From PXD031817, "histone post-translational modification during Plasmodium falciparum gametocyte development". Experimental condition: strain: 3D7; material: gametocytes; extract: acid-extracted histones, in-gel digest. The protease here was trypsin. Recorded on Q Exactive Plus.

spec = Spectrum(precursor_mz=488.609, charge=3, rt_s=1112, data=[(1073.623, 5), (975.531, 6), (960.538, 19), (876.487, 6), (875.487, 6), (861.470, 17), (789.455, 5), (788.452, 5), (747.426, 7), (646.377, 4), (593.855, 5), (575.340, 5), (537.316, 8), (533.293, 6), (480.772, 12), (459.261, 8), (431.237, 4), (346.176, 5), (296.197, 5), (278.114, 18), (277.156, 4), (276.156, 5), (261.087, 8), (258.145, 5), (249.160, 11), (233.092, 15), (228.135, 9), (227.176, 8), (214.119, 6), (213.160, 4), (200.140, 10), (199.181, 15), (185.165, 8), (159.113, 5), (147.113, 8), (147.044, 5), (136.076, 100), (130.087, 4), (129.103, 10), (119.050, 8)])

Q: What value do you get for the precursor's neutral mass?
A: Applying (m/z − 1.00728) × 3 yields 1462.805 Da.

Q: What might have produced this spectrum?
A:
* YNLIVNTLKEEK (confident, 99%)

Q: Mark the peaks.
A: 129.10 (y1-H2O), 130.09 (y1-NH3), 136.08 (Imm-Y), 147.11 (y1), 185.17 (int. IV-CO), 199.18 (int. LI-CO), 200.14 (int. NL-CO), 213.16 (int. IV), 214.12 (int. VN), 227.18 (int. LI), 228.14 (int. NL), 258.15 (y2-H2O), 261.09 (b2-NH3), 276.16 (y2), 278.11 (b2), 431.24 (y7++), 480.77 (y8++), 533.29 (y4), 537.32 (y9++), 593.86 (y10++), 646.38 (y5), 747.43 (y6), 861.47 (y7), 960.54 (y8), 1073.62 (y9)

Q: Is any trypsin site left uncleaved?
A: 1 altogether: after K9.

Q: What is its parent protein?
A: Secreted ookinete protein, putative (PF3D7_0513700, A0A5K1K8W5), residues 70 to 81.

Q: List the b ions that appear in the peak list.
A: b2.

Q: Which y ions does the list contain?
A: y1, y2, y4, y5, y6, y7, y8, y9 and y10.